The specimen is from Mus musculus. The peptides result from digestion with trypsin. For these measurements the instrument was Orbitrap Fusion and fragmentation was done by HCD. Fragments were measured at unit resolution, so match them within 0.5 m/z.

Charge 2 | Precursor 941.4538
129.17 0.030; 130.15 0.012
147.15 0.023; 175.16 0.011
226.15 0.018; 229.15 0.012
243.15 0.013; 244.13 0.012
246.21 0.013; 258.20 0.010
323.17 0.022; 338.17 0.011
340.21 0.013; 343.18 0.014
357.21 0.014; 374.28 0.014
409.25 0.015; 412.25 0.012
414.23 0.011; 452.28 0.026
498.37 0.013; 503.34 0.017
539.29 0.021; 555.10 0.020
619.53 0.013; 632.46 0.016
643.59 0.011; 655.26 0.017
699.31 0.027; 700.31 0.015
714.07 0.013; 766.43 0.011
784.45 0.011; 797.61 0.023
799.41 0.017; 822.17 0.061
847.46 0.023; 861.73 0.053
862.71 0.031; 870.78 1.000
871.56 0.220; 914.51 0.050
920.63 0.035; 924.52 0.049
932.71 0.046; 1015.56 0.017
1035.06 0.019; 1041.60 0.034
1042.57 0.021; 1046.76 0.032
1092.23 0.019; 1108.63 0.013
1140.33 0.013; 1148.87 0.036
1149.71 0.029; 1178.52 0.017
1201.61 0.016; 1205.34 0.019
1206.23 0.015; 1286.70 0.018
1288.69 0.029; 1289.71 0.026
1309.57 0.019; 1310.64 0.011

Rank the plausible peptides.
AAPPQESGCPAQLEEQVK (confidence 99%)

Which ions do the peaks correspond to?
y1 = 147.15, y9 = 1041.60, y12 = 1288.69, y15++ = 822.17, y16++ = 870.78, y1-H2O = 129.17, b10-H2O = 920.63, precursor-H2O++ = 932.71, y9 isotope = 1042.57, y12 isotope = 1289.71

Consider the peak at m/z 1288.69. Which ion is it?
Identity of m/z 1288.69: y12 - the last 12 residues (SGCPAQLEEQVK), charge 1+.

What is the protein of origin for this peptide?
Probable ATP-dependent RNA helicase DDX20 (Ddx20, Q9JJY4), residues 530 to 547.

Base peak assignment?
At m/z 870.78: y16++, corresponding to the last 16 residues (PPQESGCPAQLEEQVK), charge 2+.

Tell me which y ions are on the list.
y1, y9, y12, y15 and y16.